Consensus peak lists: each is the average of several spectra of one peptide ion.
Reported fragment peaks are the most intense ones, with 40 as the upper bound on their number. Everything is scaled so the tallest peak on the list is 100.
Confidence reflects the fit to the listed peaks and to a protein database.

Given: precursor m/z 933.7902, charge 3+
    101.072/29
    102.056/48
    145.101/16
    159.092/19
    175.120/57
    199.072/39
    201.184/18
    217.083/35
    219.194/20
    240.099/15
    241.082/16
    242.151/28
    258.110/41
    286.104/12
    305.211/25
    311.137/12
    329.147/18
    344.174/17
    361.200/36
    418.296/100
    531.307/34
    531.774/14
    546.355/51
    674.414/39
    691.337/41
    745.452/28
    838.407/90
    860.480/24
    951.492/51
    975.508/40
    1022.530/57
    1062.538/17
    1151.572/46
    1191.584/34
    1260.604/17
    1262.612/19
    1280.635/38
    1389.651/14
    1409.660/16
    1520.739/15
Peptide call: (+304.21)-IQQADDSESEIQEAIFC(+57.02)GLWR (prob. 0.99)
Intensity explained: 88%
Backbone bonds with an ion: 17 of 20
Source protein: Hydrogenase-1 operon protein HyaF (hyaF, P19932)
Species: Escherichia coli
Marked peaks: 101.07 immonium Q | 102.06 immonium E | 159.09 immonium W | 175.12 y1+ | 199.07 internal SE-H2O | 217.08 internal SE | 240.10 internal QE-H2O | 242.15 internal IQ | 258.11 internal QE | 305.21 tag ion | 311.14 internal QEA-H2O | 329.15 internal QEA | 344.17 y2-NH3+ | 361.20 y2+ | 418.30 b1+ | 531.31 y4+ | 546.36 b2+ | 674.41 b3+ | 691.34 y5+ | 745.45 b4+ | 838.41 y6+ | 860.48 b5+ | 951.49 y7+ | 975.51 b6+ | 1022.53 y8+ | 1062.54 b7+ | 1151.57 y9+ | 1191.58 b8+ | 1260.60 b9-H2O+ | 1262.61 y10-NH3+ | 1389.65 b10-H2O+ | 1520.74 b11+

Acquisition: This one is from Escherichia coli. Fragmentation used: HCD.